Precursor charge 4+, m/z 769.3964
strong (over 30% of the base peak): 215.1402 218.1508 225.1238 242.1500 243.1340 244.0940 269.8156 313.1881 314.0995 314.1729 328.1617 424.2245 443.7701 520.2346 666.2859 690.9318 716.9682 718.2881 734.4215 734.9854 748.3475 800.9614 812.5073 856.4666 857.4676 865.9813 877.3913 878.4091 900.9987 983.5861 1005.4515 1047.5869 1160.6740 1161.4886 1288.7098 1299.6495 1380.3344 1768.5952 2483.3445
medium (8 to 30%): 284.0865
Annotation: {"a2": 215.1402, "int QI": 242.1500, "b2": 243.1340, "y16++": 900.9987, "b7": 718.2881, "b11": 1161.4886, "y9": 1047.5869, "y9-CH4SO": 983.5861, "int DQ": 244.0940, "int IAE": 314.1729, "y10": 1160.6740, "y15-H2O++": 856.4666, "y14++": 800.9614, "y6": 734.4215, "b2-H2O": 225.1238, "y2": 218.1508, "b24-H2O++": 1299.6495, "int QIA": 313.1881, "int QAQ": 328.1617}
Putative peptide: LEGDSTDLSDQIAELQAQIAELKM[Oxidation]QLAK
Match probability: 90%
Mods: oxidation on M24
Formula: C130H220N34O49S
Calculated monoisotopic mass: 3073.5489 Da
Error: +2.5 ppm
Cleavages seen: 9 of 27
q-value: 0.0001

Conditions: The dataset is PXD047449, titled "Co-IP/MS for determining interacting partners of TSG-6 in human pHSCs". The sample was prepared from Homo sapiens. Sample details: material: primary hepatic stellate cells; treatment: vehicle (PBS); time: 1 h; extract: anti-His tag co-immunoprecipitation. Enzyme used for proteolysis: trypsin. Mass spectrometer: Orbitrap Fusion. Fragmentation method: HCD.